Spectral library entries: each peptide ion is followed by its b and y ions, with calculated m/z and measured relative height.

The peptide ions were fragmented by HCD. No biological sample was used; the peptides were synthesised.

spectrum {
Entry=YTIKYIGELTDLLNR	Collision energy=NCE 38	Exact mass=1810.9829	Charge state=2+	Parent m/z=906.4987
175.119 | 42 (y1)
265.118 | 40 (b2)
378.202 | 6 (b3)
402.246 | 9 (y3)
506.297 | 6 (b4)
515.330 | 77 (y4)
572.322 | 8 (y10++)
669.361 | 20 (b5)
731.405 | 13 (y6)
782.445 | 8 (b6)
844.489 | 28 (y7)
973.531 | 9 (y8)
1030.553 | 100 (y9)
1143.637 | 77 (y10)
1306.700 | 65 (y11)
1434.795 | 24 (y12)
}

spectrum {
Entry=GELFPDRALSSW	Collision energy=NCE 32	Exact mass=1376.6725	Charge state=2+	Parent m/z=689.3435
187.071 | 23 (b2)
205.097 | 17 (y1)
292.129 | 10 (y2)
300.155 | 30 (b3)
379.161 | 1 (y3)
447.224 | 2 (b4)
466.235 | 7 (y8++)
539.769 | 2 (y9++)
719.383 | 6 (y6)
815.405 | 1 (b7)
834.410 | 3 (y7)
886.442 | 2 (b8)
931.463 | 100 (y8)
999.526 | 7 (b9)
1078.532 | 18 (y9)
1086.558 | 6 (b10)
1173.590 | 5 (b11)
1191.616 | 4 (y10)
}

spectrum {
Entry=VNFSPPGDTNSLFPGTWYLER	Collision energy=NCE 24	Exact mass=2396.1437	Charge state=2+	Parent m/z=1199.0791
175.119 | 2 (y1)
214.119 | 4 (b2)
304.162 | 1 (y2)
361.187 | 3 (b3)
417.246 | 2 (y3)
448.219 | 4 (b4)
545.272 | 2 (b5)
580.309 | 3 (y4)
766.388 | 2 (y5)
814.373 | 1 (b8)
924.457 | 1 (y7)
975.473 | 100 (y17++)
1018.989 | 10 (y18++)
1021.510 | 37 (y8)
1092.523 | 2 (y19++)
1168.579 | 11 (y9)
1229.580 | 3 (b12)
1281.663 | 1 (y10)
1368.695 | 2 (y11)
1376.648 | 8 (b13)
1482.738 | 1 (y12)
1583.785 | 2 (y13)
1852.886 | 3 (y16)
1949.939 | 4 (y17)
}

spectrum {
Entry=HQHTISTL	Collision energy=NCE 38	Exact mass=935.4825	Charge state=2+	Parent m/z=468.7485
132.102 | 87 (y1)
233.150 | 78 (y2)
252.619 | 97 (b4++)
266.125 | 100 (b2)
309.161 | 12 (b5++)
320.182 | 4 (y3)
352.677 | 18 (b6++)
403.184 | 53 (b3)
504.231 | 68 (b4)
617.315 | 12 (b5)
704.347 | 5 (b6)
}

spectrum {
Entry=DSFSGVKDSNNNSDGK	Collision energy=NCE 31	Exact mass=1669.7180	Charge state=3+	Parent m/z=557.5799
147.113 | 5 (y1)
203.066 | 22 (b2)
204.134 | 29 (y2)
319.161 | 8 (y3)
350.135 | 4 (b3)
406.193 | 11 (y4)
437.167 | 3 (b4)
520.236 | 10 (y5)
539.742 | 28 (y10++)
589.276 | 7 (y11++)
617.787 | 41 (y12++)
634.279 | 9 (y6)
661.303 | 100 (y13++)
734.837 | 43 (y14++)
748.322 | 4 (y7)
778.353 | 2 (y15++)
835.354 | 12 (y8)
836.378 | 5 (b8)
950.381 | 24 (y9)
1078.476 | 9 (y10)
1265.539 | 2 (b12)
}

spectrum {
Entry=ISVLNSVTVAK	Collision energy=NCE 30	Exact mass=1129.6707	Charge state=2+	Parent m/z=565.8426
147.113 | 6 (y1)
201.123 | 47 (b2)
218.150 | 11 (y2)
300.192 | 23 (b3)
317.218 | 6 (y3)
413.276 | 3 (b4)
416.250 | 6 (y8++)
418.266 | 18 (y4)
465.785 | 6 (y9++)
509.301 | 2 (y10++)
517.334 | 9 (y5)
604.366 | 29 (y6)
614.351 | 3 (b6)
718.409 | 97 (y7)
814.467 | 6 (b8)
831.493 | 100 (y8)
913.535 | 1 (b9)
930.562 | 58 (y9)
1017.594 | 68 (y10)
}

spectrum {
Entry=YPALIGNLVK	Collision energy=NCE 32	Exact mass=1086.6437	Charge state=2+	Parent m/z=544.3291
147.113 | 28 (y1)
246.181 | 13 (y2)
261.123 | 26 (b2)
332.160 | 21 (b3)
359.265 | 3 (y3)
378.753 | 2 (y7++)
445.245 | 9 (b4)
462.797 | 100 (y9++)
473.308 | 4 (y4)
530.330 | 44 (y5)
558.329 | 4 (b5)
643.414 | 45 (y6)
729.393 | 9 (b7)
756.498 | 42 (y7)
827.535 | 81 (y8)
842.477 | 13 (b8)
924.588 | 17 (y9)
941.545 | 3 (b9)
}

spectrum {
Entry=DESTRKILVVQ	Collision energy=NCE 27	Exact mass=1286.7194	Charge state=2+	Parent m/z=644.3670
147.076 | 64 (y1)
245.077 | 26 (b2)
246.145 | 85 (y2)
332.109 | 4 (b3)
345.213 | 8 (y3)
415.722 | 5 (b7++)
472.264 | 11 (b8++)
521.798 | 69 (b9++)
522.332 | 22 (y9++)
571.332 | 100 (b10++)
586.854 | 32 (y10++)
589.258 | 6 (b5)
717.353 | 8 (b6)
830.437 | 20 (b7)
943.521 | 28 (b8)
956.625 | 2 (y8)
1042.589 | 63 (b9)
1141.658 | 27 (b10)
}

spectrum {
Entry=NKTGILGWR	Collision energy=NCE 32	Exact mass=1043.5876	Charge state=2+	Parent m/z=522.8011
175.119 | 8 (y1)
243.145 | 36 (b2)
344.193 | 12 (b3)
361.198 | 2 (y2)
418.220 | 15 (y3)
465.780 | 17 (y8++)
514.298 | 31 (b5)
531.304 | 20 (y4)
627.382 | 1 (b6)
644.388 | 6 (y5)
701.409 | 58 (y6)
802.457 | 100 (y7)
}

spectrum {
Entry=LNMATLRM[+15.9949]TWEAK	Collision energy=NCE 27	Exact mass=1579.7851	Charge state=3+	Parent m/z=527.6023
147.113 | 8 (y1)
218.150 | 15 (y2)
228.134 | 33 (b2)
359.175 | 4 (b3)
469.232 | 3 (y7++)
525.774 | 8 (y8++)
576.298 | 41 (y9++)
611.816 | 48 (y10++)
677.336 | 100 (y11++)
717.847 | 1 (b12++)
734.358 | 83 (y12++)
}

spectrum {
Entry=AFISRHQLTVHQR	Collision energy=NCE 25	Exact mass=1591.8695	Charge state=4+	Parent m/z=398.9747
175.119 | 4 (y1)
219.113 | 11 (b2)
220.622 | 6 (y3++)
270.156 | 2 (y4++)
303.178 | 6 (y2)
320.680 | 3 (y5++)
377.222 | 2 (y6++)
392.223 | 1 (y9+++)
421.234 | 36 (y10+++)
440.236 | 15 (y3)
458.929 | 100 (y11+++)
507.951 | 27 (y12+++)
509.781 | 2 (y8++)
539.305 | 10 (y4)
587.831 | 1 (y9++)
631.347 | 24 (y10++)
640.353 | 18 (y5)
687.889 | 2 (y11++)
753.437 | 4 (y6)
}